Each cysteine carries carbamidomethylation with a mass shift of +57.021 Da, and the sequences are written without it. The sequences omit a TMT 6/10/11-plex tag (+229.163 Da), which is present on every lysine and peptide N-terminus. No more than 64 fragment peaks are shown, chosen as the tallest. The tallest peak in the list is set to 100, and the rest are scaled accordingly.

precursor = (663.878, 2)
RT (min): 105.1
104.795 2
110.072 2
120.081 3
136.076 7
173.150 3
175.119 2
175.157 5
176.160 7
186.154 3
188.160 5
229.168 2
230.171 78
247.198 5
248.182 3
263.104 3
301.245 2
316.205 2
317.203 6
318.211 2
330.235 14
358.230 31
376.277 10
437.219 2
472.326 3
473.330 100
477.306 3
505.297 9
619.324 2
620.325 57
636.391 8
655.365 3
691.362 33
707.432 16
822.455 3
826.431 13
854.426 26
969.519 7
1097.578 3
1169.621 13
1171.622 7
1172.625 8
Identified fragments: y1 +K (376.28), y2 +P (473.33), y3 +Y (636.39), y4 +A (707.43), y5 +D (822.46), y6 +F (969.52), b1 +Q (358.23), b2 +F (505.30), b3 +D (620.33), b4 +A (691.36), b5 +Y (854.43), a1 (330.24), a2 (477.31), a5 (826.43), prec-NH3++ (655.37), internal FD (263.10), immonium F (120.08), immonium Y (136.08), tag ion (230.17)
Matches:
* QFDAYPK 99%
PTMs: only the fixed ones
Formula: C57[13C]8H97N11[15N]2O16
Calculated mass: 1325.7385 Da
Share of listed intensity explained: 82%
Cleavages seen: 6 of 6
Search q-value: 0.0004
Precursor neutral mass: 1325.741 Da

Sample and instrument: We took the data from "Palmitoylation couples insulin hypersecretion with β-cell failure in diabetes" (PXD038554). Taxon: Mus musculus. Conditions of this sample: material: pancreatic islets; extract: acyl-RAC palmitoylated protein enrichment. Digest: trypsin. MS instrument: Q Exactive HF.